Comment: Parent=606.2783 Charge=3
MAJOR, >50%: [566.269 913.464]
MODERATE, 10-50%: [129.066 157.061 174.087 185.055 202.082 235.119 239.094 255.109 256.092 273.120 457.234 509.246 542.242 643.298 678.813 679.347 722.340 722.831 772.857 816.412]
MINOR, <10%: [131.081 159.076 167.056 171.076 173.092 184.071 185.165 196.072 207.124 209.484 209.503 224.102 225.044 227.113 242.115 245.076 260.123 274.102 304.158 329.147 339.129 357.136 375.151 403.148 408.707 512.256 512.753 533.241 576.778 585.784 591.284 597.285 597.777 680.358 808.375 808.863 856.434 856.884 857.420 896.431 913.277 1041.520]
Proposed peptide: no reliable match
Observed mass: 1815.813 Da

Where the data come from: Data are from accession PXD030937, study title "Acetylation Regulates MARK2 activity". Source organism: Homo sapiens. Recorded for this sample: strain: 293A; material: immunopurified MARK2 gel band from transfected cells; genotype: MARK2-K82R (kinase inactive) overexpression. Peptides were generated by digestion with trypsin. The measurements used Q Exactive HF as the mass spectrometer and HCD for fragmentation.